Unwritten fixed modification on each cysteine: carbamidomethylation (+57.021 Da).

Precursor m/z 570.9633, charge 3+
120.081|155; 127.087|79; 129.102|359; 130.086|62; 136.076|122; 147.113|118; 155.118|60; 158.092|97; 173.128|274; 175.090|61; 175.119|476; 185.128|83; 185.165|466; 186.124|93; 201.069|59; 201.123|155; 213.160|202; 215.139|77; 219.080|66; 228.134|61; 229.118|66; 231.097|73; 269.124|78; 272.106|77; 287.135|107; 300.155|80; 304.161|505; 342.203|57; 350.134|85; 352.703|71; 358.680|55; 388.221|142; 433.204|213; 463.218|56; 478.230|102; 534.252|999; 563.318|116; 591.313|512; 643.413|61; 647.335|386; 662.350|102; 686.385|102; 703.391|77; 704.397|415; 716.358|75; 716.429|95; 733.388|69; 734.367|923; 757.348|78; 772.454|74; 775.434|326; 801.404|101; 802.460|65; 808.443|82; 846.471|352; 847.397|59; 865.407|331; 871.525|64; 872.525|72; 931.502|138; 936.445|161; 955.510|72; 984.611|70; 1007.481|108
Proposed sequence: KYDAIIAAMSITEER (confidence 99%)
Chemical formula: C74H123N19O25S; Calculated monoisotopic mass: 1709.8658 Da; Backbone bonds with an ion: 11 of 14; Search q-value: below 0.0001; Protein: Arginine/ornithine periplasmic binding protein-dependent transporter (aotJ, B6EH61); Protein's organism: Aliivibrio salmonicida; Order not shown by the fragments: K1-A4
Fragment annotation: y1 175.12, y2 304.16, y3 433.20, y4 534.25, y5 647.34, y6 734.37, y7 865.41, y8 936.45, y9 1007.48, b4 478.23, b5 591.31, b6 704.40, b6^2 352.70, b7 775.43, b7^2 388.22, b8 846.47, y1-NH3 158.09, y2-NH3 287.14, y6-H2O 716.36, y6-H2O^2 358.68, y7-H2O 847.40, b6-H2O 686.39, a5 563.32, int. SI-CO 173.13, int. AI 185.13, int. MS-H2O 201.07, int. SI 201.12, int. IT 215.14, int. MS 219.08, int. TE 231.10, int. DAI 300.16, int. YDA 350.13, int. YDAI 463.22, imm. Y 136.08

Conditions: Origin (species): Aliivibrio salmonicida LFI1238. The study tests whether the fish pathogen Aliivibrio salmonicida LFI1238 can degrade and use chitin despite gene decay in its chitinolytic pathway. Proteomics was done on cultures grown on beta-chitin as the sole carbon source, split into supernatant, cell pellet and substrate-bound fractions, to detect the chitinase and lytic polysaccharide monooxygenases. Sample details: strain: LFI1238; medium: minimal medium with 1% beta-chitin as sole carbon source; time: mid-exponential phase. For digestion, trypsin was used. The spectra come from Q Exactive, and fragmentation was by HCD.